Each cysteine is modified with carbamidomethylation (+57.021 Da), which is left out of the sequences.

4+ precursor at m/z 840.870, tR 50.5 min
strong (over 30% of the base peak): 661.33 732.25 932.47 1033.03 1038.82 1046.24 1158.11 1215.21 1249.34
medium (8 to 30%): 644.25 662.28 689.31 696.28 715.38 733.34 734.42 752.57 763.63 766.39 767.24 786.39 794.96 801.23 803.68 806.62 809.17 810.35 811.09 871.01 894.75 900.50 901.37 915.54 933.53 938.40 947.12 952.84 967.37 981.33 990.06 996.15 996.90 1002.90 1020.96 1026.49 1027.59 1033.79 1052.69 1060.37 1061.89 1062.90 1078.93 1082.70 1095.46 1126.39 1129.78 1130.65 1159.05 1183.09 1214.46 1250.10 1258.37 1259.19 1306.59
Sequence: M[+15.9949]VQEQCCHSQLEELHCATGISLANEQDR as its M+1 isotope
Probability correct: 90%
Mods: oxidation on M1
Chemical formula: C133H215N43O51S4
Protein's organism: Homo sapiens
Neutral mass: 3359.451 Da (M+1 peak)
Stretches of unproven order: M1-V2, Q3-L14, H15-A17, N24-R28
Ion assignments:
mz,ion
661.33,y5
662.28,y5 isotope
732.25,y6
733.34,y6 isotope
786.39,y14²⁺
932.47,y8
933.53,y8 isotope
1038.82,y26³⁺
1078.93,b17²⁺
1129.78,b18²⁺
1158.11,b19²⁺
1214.46,b20²⁺
1249.34,b21-H2O²⁺
1258.37,b21²⁺

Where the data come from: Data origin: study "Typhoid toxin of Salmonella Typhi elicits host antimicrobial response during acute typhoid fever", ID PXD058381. The sample comes from Homo sapiens. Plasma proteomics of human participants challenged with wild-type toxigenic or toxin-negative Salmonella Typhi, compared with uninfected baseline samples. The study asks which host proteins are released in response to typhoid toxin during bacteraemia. Recorded for this sample: material: blood plasma, immunodepleted of 14 abundant proteins. The sample was digested using trypsin. Tandem mass spectra were obtained on LTQ Orbitrap Elite by means of CID fragmentation. Fragments were measured at unit resolution, so match them within 0.5 m/z.